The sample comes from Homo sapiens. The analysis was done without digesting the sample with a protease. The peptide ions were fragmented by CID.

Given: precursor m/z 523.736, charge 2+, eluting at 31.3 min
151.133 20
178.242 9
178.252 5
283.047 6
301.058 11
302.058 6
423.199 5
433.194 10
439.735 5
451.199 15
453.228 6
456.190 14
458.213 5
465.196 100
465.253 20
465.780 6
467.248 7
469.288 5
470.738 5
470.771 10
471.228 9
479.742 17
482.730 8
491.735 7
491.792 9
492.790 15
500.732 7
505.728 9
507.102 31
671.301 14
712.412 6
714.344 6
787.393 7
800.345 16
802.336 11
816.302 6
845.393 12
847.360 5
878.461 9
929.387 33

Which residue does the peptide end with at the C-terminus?
V (valine).

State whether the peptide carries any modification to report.
Yep: oxidation on M6.

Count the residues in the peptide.
It has 9 residues.

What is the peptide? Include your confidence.
LMAHAM[Oxidation]EEV (near certain)

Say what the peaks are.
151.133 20 n/a
178.242 9 n/a
178.252 5 n/a
283.047 6 n/a
301.058 11 n/a
302.058 6 n/a
423.199 5 n/a
433.194 10 n/a
439.735 5 n/a
451.199 15 n/a
453.228 6 b4
456.190 14 b8-H2O²⁺
458.213 5 n/a
465.196 100 b8²⁺
465.253 20 n/a
465.780 6 n/a
467.248 7 n/a
469.288 5 n/a
470.738 5 n/a
470.771 10 n/a
471.228 9 n/a
479.742 17 n/a
482.730 8 n/a
491.735 7 prec-CH4SO²⁺
491.792 9 n/a
492.790 15 n/a
500.732 7 n/a
505.728 9 n/a
507.102 31 n/a
671.301 14 b6
712.412 6 n/a
714.344 6 n/a
787.393 7 n/a
800.345 16 b7
802.336 11 y7
816.302 6 n/a
845.393 12 n/a
847.360 5 n/a
878.461 9 n/a
929.387 33 b8

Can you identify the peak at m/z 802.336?
The annotation at m/z 802.336 is y7, which stands for the last 7 residues (AHAMEEV), charge 1+.

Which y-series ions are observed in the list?
y7.

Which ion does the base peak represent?
At m/z 465.196 the ion is b8²⁺, which denotes the first 8 residues (LMAHAMEE), charge 2+.

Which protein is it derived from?
KH domain-containing, RNA-binding, signal transduction-associated protein 1 (KHDRBS1, Q07666), residues 243 to 251.